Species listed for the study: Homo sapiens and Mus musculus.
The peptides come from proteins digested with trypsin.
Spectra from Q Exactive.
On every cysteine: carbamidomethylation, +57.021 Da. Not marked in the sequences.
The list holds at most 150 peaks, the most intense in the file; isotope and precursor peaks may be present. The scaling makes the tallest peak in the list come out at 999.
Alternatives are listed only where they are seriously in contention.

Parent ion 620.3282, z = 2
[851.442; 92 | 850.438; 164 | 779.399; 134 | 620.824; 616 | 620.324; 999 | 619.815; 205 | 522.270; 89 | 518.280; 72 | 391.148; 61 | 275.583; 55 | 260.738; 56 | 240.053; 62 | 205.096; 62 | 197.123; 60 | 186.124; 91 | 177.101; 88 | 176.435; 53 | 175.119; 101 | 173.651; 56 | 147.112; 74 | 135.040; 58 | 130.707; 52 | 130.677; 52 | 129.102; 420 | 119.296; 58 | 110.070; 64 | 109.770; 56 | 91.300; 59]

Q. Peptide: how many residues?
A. Peptide length = 11 residues.

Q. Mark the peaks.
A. 175.119: y1 +R; 522.270: y4 +YSP; 779.399: y6 +KE; 850.438: y7 +A; 518.280: y9(2+) +GK; 205.096: b2 +FG; 177.101: a2; 620.324: prec(2+); 620.824: prec(2+) isotope; 851.442: y7 isotope

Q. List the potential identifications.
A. FGGKAKEYSPR
Confidence: 0.99
Alternative assignments: n/a